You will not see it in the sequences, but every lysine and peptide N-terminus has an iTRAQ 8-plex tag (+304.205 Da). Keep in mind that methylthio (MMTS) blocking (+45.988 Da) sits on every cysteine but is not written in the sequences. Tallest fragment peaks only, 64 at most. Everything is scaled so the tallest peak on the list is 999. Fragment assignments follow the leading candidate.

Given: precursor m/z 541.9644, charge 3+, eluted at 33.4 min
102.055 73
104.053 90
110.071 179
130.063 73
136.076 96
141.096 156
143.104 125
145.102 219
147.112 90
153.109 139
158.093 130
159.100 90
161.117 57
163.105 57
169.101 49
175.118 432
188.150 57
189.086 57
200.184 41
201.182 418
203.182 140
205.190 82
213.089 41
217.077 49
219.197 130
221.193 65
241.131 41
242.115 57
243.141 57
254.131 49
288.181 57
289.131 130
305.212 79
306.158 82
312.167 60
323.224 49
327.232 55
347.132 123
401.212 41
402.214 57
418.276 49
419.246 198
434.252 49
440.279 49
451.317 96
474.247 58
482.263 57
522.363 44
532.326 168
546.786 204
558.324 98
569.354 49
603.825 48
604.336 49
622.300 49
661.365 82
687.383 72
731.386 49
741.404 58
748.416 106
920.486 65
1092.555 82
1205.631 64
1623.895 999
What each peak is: y1 +R (175.118), y2 +M (306.158), y3 +L (419.246), y4 +L (532.326), y5 +E (661.365), y6 +S (748.416), y8 +TA (920.486), b2 2+ +NR (288.181), b6 2+ (482.263), b7 +E (1092.555), b7 2+ (546.786), b8 +L (1205.631), y1-NH3 (158.093), y2-NH3 (289.131), y3-NH3 (402.214), y6-NH3 (731.386), y7-H2O 2+ (401.212), b2-NH3 (558.324), b3-NH3 (687.383), E immonium (102.055), M immonium (104.053), tag ion (305.212)
Best match: NRETASELLMR
Confidence: 0.99
PTMs: only the fixed ones; Formula: C60[13C]7H118N21[15N]O22S; Calculated mass: 1622.8717 Da; Error: -0.2 ppm; Cleavages seen: 8 of 10; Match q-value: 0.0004; Protein: Spectrin beta chain, non-erythrocytic 1 (SPTBN1, Q01082); Organism: Homo sapiens; Neutral mass: 1622.871 Da

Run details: Organism of origin: Homo sapiens. The sample: strain: Calu-3; material: cells. Protease: trypsin. Data were collected on TripleTOF 5600.